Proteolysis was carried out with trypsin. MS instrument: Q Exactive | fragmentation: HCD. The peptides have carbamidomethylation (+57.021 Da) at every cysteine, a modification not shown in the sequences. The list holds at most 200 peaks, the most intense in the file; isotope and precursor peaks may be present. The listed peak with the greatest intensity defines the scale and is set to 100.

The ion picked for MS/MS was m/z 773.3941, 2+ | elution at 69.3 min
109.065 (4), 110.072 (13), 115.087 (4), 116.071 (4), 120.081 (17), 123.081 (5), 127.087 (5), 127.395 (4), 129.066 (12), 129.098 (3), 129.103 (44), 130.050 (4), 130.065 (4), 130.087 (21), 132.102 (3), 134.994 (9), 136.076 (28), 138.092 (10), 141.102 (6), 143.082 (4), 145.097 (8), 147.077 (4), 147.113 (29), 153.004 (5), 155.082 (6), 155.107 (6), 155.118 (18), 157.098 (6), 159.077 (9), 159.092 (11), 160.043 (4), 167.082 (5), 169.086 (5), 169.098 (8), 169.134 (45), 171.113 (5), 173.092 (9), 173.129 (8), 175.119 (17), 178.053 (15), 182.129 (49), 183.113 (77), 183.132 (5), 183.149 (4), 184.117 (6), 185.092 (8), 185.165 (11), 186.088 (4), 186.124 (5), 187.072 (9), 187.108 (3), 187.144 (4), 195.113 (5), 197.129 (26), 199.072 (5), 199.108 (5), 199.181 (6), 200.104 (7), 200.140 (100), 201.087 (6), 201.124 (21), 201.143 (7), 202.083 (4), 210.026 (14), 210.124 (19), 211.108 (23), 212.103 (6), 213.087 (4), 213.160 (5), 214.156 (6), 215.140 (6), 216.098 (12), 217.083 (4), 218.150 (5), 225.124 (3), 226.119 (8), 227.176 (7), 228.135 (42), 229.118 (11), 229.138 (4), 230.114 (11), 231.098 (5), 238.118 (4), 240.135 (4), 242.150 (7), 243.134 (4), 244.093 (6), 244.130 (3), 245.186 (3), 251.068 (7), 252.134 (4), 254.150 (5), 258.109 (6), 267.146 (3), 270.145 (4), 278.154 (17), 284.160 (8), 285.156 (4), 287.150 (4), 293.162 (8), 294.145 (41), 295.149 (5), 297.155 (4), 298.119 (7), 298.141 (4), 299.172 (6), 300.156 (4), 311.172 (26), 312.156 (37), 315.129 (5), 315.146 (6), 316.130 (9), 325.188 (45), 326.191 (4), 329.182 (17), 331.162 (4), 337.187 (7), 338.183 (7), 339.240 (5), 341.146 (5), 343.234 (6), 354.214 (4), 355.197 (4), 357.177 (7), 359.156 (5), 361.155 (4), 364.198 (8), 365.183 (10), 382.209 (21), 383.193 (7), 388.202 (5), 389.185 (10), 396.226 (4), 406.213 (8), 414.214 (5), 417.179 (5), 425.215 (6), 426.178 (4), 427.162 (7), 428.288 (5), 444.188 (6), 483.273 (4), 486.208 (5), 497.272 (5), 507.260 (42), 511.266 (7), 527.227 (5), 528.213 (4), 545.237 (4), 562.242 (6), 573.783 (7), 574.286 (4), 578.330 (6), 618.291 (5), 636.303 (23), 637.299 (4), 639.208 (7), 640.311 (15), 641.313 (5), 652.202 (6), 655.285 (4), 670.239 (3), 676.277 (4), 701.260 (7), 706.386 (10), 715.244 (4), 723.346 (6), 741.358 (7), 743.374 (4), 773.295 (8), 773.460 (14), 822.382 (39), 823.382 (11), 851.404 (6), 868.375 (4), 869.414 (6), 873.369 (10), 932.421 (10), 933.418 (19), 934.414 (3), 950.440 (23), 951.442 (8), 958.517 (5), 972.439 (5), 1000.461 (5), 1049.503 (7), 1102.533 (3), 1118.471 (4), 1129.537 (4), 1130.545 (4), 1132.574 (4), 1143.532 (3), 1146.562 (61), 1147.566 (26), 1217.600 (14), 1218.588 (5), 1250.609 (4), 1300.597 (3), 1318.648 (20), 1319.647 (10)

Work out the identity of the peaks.
200.14 is a(2); 183.11 is internal-VT-H2O; 1146.56 is y(9); 169.13 is internal-PV-CO; 325.19 is internal-PVQ; 129.10 is y(1)-H2O; 228.14 is b(2); 507.26 is y(4); 822.38 is y(6); 312.16 is b(3)-NH3; 147.11 is y(1); 197.13 is internal-PV; 311.17 is b(3)-H2O; 1147.57 is y(9) isotope; 636.30 is y(5); 211.11 is b(2)-NH3; 950.44 is y(7); 201.12 is internal-VT; 382.21 is b(4)-H2O; 130.09 is y(1)-NH3; 1318.65 is y(11); 210.12 is b(2)-H2O; 933.42 is y(7)-NH3; 329.18 is b(3); 278.15 is y(2); 640.31 is internal-PVQWE; 1217.60 is y(10); 823.38 is y(6) isotope; 159.09 is W immonium; 230.11 is internal-TQ; 1319.65 is y(11) isotope; 706.39 is b(7)-H2O; 389.19 is y(3)-NH3; 173.09 is internal-TA; 316.13 is internal-WE; 169.10 is internal-AP; 406.21 is y(3); 173.13 is internal-VT-CO; 145.10 is internal-TA-CO; 951.44 is y(7) isotope; 1049.50 is y(8); 741.36 is internal-PVQWET; 383.19 is b(4)-NH3; 298.12 is internal-WE-H2O; 573.78 is y(9)++; 511.27 is internal-PVQW; 201.14 is a(2) isotope; 141.10 is internal-AP-CO; 184.12 is internal-VT-H2O isotope; 315.15 is internal-QW; 444.19 is internal-QWE; 155.08 is internal-TA-H2O; 578.33 is b(6)-H2O; 212.10 is internal-TQ-H2O; 341.15 is internal-ETQ-H2O; 359.16 is internal-ETQ; 618.29 is y(5)-H2O; 497.27 is b(5); 231.10 is internal-ET; 417.18 is internal-WET; 414.21 is internal-VQW; 641.31 is internal-PVQWE isotope; 388.20 is y(3)-H2O; 326.19 is internal-PVQ isotope; 213.09 is internal-ET-H2O; 1129.54 is y(9)-NH3; 270.15 is internal-TAP; 229.14 is b(2) isotope; 545.24 is internal-QWET; 574.29 is y(9)++ isotope; 426.18 is internal-QWE-H2O; 361.16 is internal-TQM; 396.23 is internal-APVQ; 1250.61 is b(11)-H2O; 252.13 is internal-TAP-H2O; 1130.55 is y(9)-NH3 isotope; 287.15 is internal-QW-CO; 934.41 is y(7)-NH3 isotope

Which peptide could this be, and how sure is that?
1) QVTAPVQWETQMK - very strong, 99%

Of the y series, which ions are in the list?
y1, y2, y3, y4, y5, y6, y7, y8, y9, y10 and y11.